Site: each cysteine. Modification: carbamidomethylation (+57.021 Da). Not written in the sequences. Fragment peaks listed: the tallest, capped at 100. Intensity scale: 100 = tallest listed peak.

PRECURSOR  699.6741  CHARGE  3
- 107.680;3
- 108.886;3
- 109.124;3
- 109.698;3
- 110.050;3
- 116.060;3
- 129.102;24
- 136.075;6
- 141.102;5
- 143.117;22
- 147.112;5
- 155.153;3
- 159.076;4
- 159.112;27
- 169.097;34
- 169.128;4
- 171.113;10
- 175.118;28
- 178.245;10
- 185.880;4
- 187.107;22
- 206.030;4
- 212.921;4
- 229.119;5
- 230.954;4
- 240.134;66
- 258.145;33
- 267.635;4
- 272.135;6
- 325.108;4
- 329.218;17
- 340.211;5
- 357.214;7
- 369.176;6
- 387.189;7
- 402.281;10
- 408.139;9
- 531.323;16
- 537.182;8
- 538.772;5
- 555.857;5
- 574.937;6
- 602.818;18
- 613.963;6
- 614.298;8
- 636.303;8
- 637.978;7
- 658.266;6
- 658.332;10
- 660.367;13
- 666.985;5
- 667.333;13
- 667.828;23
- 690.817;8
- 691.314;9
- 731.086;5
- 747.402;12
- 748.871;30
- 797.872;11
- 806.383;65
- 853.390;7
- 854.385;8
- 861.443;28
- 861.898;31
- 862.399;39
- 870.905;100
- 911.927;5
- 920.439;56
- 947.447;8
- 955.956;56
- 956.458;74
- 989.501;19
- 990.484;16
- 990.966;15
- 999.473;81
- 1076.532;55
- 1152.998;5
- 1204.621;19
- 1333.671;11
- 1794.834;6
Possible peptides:
* VSAVEDYEKSQNSEEVKR [0.99]
Chemical formula: C87H141N25O35 | Monoisotopic mass: 2096.0022 Da | Error: -0.8 ppm | Cleavages seen: 16 of 17 | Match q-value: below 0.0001 | Observed mass: 2096.000 Da | Order taken from the database: V16-K17
Fragment ions: 136.08 -> imm(Y); 143.12 -> AV-CO internal; 159.08 -> SA internal; 159.11 -> a2; 169.10 -> b2-H2O; 171.11 -> AV internal; 175.12 -> y1; 187.11 -> b2; 229.12 -> VE internal; 240.13 -> b3-H2O; 258.15 -> b3; 329.22 -> a4; 357.21 -> b4; 387.19 -> SAVE internal; 402.28 -> y3; 408.14 -> EDY internal; 531.32 -> y4; 537.18 -> EDYE internal; 538.77 -> y9 2+; 602.82 -> y10 2+; 613.96 -> y15 3+; 614.30 -> y15 3+ isotope; 658.33 -> y11-H2O 2+; 660.37 -> y5; 667.33 -> y11 2+; 747.40 -> y6; 748.87 -> y12 2+; 797.87 -> y13-NH3 2+; 806.38 -> y13 2+; 861.44 -> y7; 861.90 -> y14-H2O 2+; 862.40 -> y14-NH3 2+; 870.91 -> y14 2+; 911.93 -> y15-NH3 2+; 920.44 -> y15 2+; 947.45 -> y16-NH3 2+; 955.96 -> y16 2+; 956.46 -> y16 2+ isotope; 989.50 -> y8; 990.97 -> y17-NH3 2+; 999.47 -> y17 2+; 1076.53 -> y9; 1204.62 -> y10; 1333.67 -> y11

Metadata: Source species: Prevotella intermedia ATCC 25611 = DSM 20706. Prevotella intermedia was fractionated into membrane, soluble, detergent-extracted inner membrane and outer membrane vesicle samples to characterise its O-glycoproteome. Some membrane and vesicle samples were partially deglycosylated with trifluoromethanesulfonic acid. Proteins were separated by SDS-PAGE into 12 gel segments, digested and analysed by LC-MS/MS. Recorded for this sample: strain: ATCC 25611. Protein digestion was performed with trypsin. Recorded on Orbitrap Fusion Lumos.